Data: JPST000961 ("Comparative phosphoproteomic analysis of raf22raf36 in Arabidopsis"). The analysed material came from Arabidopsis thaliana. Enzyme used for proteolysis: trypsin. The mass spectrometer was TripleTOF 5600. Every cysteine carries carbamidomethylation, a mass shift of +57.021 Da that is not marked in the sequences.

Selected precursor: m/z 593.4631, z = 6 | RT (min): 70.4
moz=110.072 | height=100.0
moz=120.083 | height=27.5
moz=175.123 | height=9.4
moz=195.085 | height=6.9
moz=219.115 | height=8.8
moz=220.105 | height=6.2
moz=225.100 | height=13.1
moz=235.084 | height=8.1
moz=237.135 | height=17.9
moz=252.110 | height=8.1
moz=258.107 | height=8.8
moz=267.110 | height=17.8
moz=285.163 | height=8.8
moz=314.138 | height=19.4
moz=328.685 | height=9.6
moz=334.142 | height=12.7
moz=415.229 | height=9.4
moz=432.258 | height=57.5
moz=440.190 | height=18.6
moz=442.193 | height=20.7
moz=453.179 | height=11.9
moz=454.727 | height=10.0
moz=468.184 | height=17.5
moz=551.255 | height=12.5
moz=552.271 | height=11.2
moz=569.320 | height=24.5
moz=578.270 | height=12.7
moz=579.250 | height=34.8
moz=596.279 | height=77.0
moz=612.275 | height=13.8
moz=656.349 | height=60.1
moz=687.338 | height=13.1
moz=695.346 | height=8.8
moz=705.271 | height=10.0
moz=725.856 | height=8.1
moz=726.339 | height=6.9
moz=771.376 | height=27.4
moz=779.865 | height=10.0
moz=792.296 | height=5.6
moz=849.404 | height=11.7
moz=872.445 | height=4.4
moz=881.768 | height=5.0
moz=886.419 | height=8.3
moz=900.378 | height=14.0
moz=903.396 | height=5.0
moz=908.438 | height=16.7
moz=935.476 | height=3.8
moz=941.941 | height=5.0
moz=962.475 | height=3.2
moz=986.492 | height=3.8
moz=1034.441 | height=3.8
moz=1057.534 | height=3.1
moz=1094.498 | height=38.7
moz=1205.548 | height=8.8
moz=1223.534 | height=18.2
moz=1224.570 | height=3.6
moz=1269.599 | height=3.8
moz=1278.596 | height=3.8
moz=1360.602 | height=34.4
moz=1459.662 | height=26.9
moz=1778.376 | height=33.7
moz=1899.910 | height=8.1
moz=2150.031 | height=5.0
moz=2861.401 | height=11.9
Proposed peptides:
#1 KSENHVFADAIGHHIQNVVVHEGEHDSHGSIR: very high, 99%
Molecular formula: C152H231N51O49
Mass error: +5.6 ppm
Intensity explained: 79%
Backbone bonds with an ion: 16 of 31
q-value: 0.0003
Taxon: Arabidopsis thaliana
Precursor neutral mass: 3554.735 Da
Fragment annotation: 432.258 y4, 569.320 y5, 285.163 y5^2, 656.349 y6, 771.376 y7, 908.438 y8, 454.727 y8^2, 1094.498 y10, 1223.534 y11, 612.275 y11^2, 1360.602 y12, 1459.662 y13, 779.865 y14^2, 886.419 y16^2, 1899.910 y17, 2150.031 y19, 881.768 y24^3, 2861.401 y26, 596.279 b5, 695.346 b6, 415.229 y4-17, 1205.548 y11-18, 941.941 y17-17^2, 442.193 b4-17, 578.270 b5-18, 579.250 b5-17, 1778.376 p^2, 219.115 internal-FA, 225.100 internal-SH, 237.135 internal-HV, 252.110 internal-NH, 258.107 internal-ADA, 267.110 internal-HE, 334.142 internal-FAD, 468.184 internal-SENH, 110.072 Imm-H, 120.083 Imm-F